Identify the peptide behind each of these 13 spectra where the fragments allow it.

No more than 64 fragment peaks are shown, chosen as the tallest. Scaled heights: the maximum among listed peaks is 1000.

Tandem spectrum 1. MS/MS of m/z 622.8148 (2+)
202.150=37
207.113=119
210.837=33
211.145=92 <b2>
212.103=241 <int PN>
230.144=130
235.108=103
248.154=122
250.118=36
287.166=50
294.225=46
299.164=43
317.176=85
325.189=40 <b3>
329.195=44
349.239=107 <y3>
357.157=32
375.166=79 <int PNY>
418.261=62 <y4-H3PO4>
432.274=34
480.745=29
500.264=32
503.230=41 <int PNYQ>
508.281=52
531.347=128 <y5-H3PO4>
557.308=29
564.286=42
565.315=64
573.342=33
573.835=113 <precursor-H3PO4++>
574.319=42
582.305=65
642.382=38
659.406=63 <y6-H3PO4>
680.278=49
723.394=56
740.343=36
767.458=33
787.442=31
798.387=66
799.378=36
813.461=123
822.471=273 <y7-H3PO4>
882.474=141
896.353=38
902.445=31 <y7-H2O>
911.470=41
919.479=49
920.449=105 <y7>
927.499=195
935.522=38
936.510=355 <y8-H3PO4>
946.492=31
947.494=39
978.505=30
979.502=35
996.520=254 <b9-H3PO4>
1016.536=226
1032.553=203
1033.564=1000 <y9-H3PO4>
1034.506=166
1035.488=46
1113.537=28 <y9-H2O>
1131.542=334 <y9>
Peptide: IPNYQLS[Phospho]PTK[Label:2H(4)] (confidence 99%)

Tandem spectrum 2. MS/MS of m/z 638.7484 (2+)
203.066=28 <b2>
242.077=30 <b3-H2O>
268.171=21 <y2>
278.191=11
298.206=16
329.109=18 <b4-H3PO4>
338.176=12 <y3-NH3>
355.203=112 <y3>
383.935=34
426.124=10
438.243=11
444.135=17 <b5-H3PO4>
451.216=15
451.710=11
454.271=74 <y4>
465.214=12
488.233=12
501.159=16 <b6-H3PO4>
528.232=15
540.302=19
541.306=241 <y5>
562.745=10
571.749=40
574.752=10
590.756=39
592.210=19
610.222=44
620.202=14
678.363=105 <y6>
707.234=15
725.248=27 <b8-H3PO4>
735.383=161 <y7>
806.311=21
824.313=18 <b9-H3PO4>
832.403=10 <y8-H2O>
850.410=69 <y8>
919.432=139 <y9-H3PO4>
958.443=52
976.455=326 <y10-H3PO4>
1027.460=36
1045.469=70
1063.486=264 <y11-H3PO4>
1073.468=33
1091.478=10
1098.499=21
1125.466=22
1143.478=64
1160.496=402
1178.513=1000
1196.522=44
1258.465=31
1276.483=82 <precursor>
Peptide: DSGS[Phospho]DGHSVSSR[Label:13C(6)] (confidence 98%)

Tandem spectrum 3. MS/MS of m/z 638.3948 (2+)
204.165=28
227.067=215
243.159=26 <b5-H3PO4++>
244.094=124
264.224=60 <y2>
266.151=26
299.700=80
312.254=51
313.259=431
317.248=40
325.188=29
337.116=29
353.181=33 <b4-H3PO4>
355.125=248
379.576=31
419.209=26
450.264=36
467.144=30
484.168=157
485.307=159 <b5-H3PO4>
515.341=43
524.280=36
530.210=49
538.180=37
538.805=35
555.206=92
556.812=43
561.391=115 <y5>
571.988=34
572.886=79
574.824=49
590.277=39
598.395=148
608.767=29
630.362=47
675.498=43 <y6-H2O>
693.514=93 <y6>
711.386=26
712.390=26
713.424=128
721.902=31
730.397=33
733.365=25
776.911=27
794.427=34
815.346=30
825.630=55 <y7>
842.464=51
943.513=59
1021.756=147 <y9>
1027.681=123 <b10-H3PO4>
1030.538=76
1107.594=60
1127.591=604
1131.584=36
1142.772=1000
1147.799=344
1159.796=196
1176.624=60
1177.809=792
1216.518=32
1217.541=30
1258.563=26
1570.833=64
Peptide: S[Phospho]SPVK[Label:2H(4)]K[Label:2H(4)]PSLLK[Label:2H(4)] (confidence 45%); SS[Phospho]PVK[Label:2H(4)]K[Label:2H(4)]PSLLK[Label:2H(4)] (confidence 45%)
The doubt is over which residue is modified.

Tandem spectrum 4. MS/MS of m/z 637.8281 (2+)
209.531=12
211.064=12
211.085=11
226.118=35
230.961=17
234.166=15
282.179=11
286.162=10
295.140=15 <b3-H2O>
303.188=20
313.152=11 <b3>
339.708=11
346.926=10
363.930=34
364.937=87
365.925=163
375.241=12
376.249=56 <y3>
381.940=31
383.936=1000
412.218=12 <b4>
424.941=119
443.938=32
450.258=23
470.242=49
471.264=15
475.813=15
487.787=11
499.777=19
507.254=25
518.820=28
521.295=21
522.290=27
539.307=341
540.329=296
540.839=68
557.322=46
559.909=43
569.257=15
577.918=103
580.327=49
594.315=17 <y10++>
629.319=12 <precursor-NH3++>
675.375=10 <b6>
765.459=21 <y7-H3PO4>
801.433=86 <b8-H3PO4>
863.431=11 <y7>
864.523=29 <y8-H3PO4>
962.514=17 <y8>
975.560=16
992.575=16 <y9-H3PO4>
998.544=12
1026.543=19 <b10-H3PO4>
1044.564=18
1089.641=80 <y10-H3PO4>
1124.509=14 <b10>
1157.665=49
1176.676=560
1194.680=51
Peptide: SPQVTR[Label:13C(6)]GS[Phospho]PQK[Label:2H(4)] (confidence 85%); something unlisted (confidence 15%)

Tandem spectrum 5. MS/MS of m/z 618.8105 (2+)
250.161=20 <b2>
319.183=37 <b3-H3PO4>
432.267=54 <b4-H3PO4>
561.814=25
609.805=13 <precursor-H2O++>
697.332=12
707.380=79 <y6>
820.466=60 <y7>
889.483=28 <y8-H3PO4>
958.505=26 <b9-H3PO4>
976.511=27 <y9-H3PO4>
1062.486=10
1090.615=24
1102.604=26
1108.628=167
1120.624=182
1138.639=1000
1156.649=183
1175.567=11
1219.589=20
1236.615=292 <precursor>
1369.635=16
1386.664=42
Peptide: R[Label:13C(6)]SS[Phospho]LPVSNER[Label:13C(6)] (confidence 85%); something unlisted (confidence 15%)

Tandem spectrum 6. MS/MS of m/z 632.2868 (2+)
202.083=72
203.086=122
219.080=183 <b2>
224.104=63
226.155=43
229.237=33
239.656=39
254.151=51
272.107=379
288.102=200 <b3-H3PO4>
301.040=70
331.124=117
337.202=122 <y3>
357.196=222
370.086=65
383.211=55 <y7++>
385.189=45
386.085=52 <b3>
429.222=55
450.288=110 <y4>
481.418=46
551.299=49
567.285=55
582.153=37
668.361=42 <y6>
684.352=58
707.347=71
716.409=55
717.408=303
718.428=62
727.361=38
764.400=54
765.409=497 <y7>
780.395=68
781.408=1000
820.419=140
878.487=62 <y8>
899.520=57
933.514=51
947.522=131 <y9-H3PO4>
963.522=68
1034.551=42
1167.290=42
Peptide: M[Oxidation]AS[Phospho]IPSMIGEK[Label:2H(4)] (confidence 60%); MAS[Phospho]IPSM[Oxidation]IGEK[Label:2H(4)] (confidence 35%)
The doubt is over which residue is modified.

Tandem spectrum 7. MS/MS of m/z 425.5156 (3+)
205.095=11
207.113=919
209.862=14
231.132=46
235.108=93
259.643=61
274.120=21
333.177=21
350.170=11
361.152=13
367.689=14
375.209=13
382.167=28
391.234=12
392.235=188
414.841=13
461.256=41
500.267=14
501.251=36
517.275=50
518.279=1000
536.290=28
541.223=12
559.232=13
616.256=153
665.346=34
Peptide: no peptide assigned

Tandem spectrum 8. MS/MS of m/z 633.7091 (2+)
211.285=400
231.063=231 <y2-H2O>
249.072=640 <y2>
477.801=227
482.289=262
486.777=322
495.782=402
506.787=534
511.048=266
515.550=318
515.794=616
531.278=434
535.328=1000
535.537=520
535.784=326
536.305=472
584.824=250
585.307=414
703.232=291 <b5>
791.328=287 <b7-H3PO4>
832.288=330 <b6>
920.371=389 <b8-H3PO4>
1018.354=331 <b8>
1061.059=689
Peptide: R[Label:13C(6)]ET[Phospho]DDEGEDD (confidence 85%); something unlisted (confidence 15%)

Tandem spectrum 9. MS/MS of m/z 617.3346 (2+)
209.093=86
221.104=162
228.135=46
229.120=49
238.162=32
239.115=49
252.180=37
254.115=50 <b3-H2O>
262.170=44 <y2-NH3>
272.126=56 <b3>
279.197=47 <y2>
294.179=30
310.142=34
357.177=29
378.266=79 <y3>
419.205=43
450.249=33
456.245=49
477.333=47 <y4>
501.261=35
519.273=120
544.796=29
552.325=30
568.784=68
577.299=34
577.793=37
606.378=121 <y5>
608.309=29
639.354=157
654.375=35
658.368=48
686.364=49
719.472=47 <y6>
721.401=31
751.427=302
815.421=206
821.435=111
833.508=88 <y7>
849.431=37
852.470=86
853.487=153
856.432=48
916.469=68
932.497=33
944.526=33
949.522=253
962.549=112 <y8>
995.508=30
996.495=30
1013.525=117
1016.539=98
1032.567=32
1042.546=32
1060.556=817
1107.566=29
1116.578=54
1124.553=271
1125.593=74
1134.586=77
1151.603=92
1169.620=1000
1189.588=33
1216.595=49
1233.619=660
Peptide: GDVENIEVVQK[Label:2H(4)] (confidence 90%)

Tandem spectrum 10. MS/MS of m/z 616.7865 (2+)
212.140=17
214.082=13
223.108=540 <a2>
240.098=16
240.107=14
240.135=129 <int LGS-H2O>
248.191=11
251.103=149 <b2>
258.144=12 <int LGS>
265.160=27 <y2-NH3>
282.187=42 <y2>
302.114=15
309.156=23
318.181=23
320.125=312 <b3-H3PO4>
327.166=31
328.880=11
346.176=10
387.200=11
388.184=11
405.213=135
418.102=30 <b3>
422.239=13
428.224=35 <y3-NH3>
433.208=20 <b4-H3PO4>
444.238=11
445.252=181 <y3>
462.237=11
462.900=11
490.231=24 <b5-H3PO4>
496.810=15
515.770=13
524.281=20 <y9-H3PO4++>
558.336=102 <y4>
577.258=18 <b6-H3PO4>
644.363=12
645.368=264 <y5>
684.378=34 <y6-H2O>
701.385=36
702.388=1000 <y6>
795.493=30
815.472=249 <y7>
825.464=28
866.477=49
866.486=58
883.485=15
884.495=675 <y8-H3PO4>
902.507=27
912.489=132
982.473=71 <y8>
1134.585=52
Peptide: SYS[Phospho]LGSIYTR[Label:13C(6)] (confidence 99%)

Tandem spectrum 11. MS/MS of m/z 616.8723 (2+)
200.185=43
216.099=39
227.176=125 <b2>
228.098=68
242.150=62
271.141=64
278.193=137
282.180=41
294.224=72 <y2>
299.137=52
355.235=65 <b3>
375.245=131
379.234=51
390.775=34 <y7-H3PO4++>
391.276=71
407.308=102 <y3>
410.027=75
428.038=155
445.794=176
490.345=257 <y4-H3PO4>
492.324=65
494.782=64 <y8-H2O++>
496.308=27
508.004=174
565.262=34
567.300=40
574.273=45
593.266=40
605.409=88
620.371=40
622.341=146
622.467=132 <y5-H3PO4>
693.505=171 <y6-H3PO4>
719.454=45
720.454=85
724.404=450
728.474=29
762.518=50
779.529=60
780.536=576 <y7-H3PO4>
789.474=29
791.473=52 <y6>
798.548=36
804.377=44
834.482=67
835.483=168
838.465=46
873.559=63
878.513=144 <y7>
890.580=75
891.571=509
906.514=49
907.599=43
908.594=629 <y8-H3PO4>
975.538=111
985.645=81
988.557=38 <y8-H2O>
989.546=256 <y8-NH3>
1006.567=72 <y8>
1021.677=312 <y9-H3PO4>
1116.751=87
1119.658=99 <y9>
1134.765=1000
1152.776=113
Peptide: LLQSAK[Label:2H(4)]T[Phospho]ILR[Label:13C(6)] (confidence 99%)

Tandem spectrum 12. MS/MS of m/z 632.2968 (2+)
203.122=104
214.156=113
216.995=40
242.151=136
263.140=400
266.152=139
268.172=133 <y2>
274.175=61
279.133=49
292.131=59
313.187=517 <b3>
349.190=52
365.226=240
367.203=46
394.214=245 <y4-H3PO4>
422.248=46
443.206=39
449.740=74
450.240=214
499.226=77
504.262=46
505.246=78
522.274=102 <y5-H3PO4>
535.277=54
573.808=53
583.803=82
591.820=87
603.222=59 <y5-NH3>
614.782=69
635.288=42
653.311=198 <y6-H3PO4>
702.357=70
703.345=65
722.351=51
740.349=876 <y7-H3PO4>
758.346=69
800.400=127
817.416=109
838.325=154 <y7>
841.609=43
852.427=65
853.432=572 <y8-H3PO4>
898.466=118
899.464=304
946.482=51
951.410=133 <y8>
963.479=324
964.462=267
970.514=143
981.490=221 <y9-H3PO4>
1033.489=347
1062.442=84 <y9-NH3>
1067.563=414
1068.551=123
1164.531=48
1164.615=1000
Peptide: AIQLSMQGS[Phospho]SR[Label:13C(6)] (confidence 75%); AIQLSMQGSS[Phospho]R[Label:13C(6)] (confidence 5%); something unlisted (confidence 20%)
The doubt is over which residue is modified.

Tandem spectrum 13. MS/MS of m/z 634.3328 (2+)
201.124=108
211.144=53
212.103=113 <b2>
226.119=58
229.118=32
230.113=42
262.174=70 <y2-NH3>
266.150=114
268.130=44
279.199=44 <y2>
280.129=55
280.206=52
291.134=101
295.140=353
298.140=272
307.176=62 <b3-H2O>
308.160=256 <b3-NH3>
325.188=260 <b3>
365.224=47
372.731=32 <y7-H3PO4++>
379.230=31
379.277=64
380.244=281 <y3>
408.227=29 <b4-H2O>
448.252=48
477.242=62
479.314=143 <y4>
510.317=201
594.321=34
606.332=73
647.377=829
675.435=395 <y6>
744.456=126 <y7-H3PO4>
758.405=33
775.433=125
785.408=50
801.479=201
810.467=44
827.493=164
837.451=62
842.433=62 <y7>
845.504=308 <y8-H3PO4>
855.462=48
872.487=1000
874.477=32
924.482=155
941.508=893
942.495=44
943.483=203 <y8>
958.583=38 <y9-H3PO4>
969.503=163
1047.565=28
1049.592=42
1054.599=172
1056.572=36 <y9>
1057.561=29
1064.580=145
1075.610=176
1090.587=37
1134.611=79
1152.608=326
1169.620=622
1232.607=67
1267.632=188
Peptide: NPITS[Phospho]PVVTQK[Label:2H(4)] (confidence 99%)

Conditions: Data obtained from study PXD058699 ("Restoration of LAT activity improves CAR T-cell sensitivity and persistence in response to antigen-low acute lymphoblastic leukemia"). Sample organism: Homo sapiens. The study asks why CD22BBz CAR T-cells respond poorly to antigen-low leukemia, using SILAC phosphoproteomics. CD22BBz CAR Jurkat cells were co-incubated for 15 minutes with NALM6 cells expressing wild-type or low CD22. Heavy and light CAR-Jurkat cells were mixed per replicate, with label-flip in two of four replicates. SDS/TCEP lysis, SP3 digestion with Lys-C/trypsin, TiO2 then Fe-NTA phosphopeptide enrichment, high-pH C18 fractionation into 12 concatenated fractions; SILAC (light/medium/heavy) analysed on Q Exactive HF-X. The peptides result from digestion with trypsin. Measurements were performed with Q Exactive HF-X as the instrument. Where isotope peaks gave a fragment's charge, it was converted to its singly charged m/z.